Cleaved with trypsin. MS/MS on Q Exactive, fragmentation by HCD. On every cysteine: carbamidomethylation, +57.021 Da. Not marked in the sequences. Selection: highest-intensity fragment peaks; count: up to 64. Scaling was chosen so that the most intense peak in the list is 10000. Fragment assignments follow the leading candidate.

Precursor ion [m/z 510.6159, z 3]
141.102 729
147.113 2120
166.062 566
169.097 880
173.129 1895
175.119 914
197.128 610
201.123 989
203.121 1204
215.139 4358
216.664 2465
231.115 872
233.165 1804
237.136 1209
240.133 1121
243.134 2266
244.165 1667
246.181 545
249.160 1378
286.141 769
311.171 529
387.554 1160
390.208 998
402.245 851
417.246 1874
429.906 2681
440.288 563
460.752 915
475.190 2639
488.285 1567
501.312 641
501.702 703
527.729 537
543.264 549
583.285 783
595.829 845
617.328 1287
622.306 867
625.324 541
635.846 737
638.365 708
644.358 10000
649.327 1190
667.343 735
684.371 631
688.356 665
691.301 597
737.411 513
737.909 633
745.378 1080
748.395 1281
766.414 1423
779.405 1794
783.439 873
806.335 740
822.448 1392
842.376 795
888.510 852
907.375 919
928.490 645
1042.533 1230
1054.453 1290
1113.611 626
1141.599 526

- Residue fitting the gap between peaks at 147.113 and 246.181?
  The spacing of 99.068 matches valine (V), whose residue mass is 99.068.

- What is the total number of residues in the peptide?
  Residues: 13.

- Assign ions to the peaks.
  y1 147.113, y2 246.181, y4 417.246, y10(2+) 595.829, y11(2+) 644.358, y11(3+) 429.906, b2 243.134, y11-NH3(2+) 635.846, a2 215.139

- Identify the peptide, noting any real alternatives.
    LEPERLEFVGNVK - 99%